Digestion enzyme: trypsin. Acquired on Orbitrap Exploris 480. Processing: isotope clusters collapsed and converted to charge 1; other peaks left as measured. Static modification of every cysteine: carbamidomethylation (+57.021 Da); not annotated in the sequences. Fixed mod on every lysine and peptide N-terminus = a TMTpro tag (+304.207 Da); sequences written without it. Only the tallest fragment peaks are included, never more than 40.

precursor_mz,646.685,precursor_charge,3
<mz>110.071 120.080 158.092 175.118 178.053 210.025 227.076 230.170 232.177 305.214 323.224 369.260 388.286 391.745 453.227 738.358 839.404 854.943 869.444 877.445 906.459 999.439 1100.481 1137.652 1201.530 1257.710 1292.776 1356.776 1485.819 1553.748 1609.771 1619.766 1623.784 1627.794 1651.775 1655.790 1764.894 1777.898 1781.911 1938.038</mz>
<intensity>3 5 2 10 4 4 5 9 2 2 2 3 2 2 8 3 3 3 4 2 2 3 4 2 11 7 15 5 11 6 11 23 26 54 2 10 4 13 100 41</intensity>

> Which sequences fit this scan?
KTTCTGVEMFR - secure

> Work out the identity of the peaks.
{"1938.038": "precursor", "1201.530": "y10", "1485.819": "b8", "175.118": "y1", "453.227": "y3", "1257.710": "b6", "1356.776": "b7", "120.080": "immonium F", "1100.481": "y9", "999.439": "y8", "738.358": "y6", "839.404": "y7", "369.260": "b1^2+", "305.214": "tag ion", "158.092": "y1-17"}

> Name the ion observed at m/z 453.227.
It is y3 at m/z 453.227: the last 3 residues (MFR), charge 1+.

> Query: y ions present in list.
y1, y3, y6, y7, y8, y9 and y10.

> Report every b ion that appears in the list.
b1, b6, b7 and b8.

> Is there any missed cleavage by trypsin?
1 (after K1).